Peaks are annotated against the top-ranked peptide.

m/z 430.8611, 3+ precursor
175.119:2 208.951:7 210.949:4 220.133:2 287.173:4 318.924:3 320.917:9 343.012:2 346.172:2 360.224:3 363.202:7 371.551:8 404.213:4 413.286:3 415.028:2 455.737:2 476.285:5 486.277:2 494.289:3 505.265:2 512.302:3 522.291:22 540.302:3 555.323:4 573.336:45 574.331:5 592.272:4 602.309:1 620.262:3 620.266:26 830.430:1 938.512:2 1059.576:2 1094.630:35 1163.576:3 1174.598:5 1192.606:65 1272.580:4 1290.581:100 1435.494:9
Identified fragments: y(1) +R (175.119); y(3) +TS (363.202); y(4) +L (476.285); y(5) +P (573.336); y(5)++ (287.173); y(7)++ +RT[+79.9663] (455.737); y(3)-NH3 (346.172); y(5)-H2O (555.323); b(4)-H3PO4++ (220.133); b(5)-H3PO4 (620.266); precursor (1290.581)
Assignment: GRS[+79.9663]RT[+79.9663]PLTSR
Confidence: high
Other candidates: n/a
PTMs: phosphorylation on S3 and phosphorylation on T5
Precursor mass error: -2.2 ppm
Share of listed intensity explained: 48%
Bonds covered: 5 of 9
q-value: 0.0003
Observed mass: 1289.561 Da
Order not shown by the fragments: G1-S3, R4-T5, T8-S9

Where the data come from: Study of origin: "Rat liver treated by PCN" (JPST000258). Organism of origin: Rattus rattus. Recorded for this sample: material: liver. Proteolysis was carried out with trypsin. Instrument for these spectra: TripleTOF 5600.